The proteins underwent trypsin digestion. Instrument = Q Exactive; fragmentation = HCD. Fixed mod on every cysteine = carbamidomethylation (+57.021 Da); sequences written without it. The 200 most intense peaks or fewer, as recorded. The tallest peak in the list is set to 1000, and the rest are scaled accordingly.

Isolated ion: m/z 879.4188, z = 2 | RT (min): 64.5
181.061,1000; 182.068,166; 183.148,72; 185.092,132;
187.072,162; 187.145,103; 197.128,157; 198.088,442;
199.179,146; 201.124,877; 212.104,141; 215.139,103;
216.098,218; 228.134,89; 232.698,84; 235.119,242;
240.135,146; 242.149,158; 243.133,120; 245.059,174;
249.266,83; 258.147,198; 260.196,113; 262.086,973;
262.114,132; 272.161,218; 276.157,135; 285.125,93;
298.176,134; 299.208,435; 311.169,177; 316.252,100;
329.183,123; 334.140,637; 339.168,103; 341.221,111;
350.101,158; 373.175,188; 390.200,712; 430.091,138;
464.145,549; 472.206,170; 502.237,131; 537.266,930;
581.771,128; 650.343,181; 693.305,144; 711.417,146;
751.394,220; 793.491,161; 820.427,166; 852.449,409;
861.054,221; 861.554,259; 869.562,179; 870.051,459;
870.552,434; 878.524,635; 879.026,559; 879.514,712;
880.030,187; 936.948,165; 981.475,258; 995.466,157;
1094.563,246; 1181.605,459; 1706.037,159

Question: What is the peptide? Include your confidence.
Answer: NM(ox)SDLSLETTLFNEK
Est. probability: 0.99

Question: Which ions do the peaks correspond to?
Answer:
  276.157 y2
  390.200 y3
  537.266 y4
  650.343 y5
  751.394 y6
  852.449 y7
  981.475 y8
  1094.563 y9
  1181.605 y10
  262.086 b2
  464.145 b4
  258.147 y2-H2O
  373.175 y3-NH3
  198.088 b2-CH4SO
  245.059 b2-NH3
  350.101 internal M(ox)SD

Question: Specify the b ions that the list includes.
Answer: b2 and b4.

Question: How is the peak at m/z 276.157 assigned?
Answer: m/z: 276.157 | Ion: y2 | Description: the last 2 residues (EK), charge 1+

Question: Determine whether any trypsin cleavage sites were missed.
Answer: No site was missed.